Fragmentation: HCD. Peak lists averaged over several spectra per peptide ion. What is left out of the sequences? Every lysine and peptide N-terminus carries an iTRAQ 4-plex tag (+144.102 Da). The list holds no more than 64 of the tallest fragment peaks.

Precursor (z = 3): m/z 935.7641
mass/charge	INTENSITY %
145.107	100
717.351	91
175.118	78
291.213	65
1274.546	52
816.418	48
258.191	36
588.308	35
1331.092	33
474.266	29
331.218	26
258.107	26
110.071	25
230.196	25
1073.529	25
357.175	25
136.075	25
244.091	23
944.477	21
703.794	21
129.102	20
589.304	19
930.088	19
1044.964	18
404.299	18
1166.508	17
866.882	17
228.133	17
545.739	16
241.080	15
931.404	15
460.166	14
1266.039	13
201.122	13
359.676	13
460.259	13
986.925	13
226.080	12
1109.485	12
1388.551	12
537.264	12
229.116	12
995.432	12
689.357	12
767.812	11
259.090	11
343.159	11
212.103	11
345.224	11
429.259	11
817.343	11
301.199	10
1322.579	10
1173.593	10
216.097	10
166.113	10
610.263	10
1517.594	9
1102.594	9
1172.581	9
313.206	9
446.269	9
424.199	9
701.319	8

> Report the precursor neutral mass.
Using (m/z − 1.00728) × 3, the mass is 2804.270 Da.

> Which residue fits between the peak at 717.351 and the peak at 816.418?
The residue matching the gap of 99.067 is valine (V), residue mass 99.068.

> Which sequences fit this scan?
#1 ISENEVQEVVEGEENEEEEERR (very strong, 99%)

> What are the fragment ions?
intact tag = 145.107 | y2++ = 166.113 | y1 = 175.118 | int(EV-CO) = 201.122 | int(EN-CO) = 216.097 | int(EN-H2O) = 226.080 | int(VQ) = 228.133 | int(EV) = 229.116 | a1 = 230.196 | int(EE-H2O) = 241.080 | int(EN) = 244.091 | int(QE) = 258.107 | b1 = 258.191 | int(EE) = 259.090 | y2-H2O = 313.206 | y2 = 331.218 | int(NEV) = 343.159 | b2 = 345.224 | int(EVQ) = 357.175 | y5++ = 359.676 | y6++ = 424.199 | a3 = 446.269 | int(SENE) = 460.166 | y3 = 460.259 | b3 = 474.266 | y8++ = 545.739 | b4 = 588.308 | y4 = 589.304 | y9++ = 610.263 | a5 = 689.357 | y5-NH3 = 701.319 | b5 = 717.351 | y12++ = 767.812 | b6 = 816.418 | y13++ = 817.343 | y14++ = 866.882 | parent-NH3+++ = 930.088 | y15++ = 931.404 | b7 = 944.477 | y16-NH3++ = 986.925 | y16++ = 995.432 | y17++ = 1044.964 | y18++ = 1109.485 | y19++ = 1166.508 | b9 = 1172.581 | b9 M+1 = 1173.593 | y21-NH3++ = 1266.039 | y21++ = 1274.546 | y11-NH3 = 1388.551 | y12-NH3 = 1517.594

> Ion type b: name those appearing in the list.
b1, b2, b3, b4, b5, b6, b7 and b9.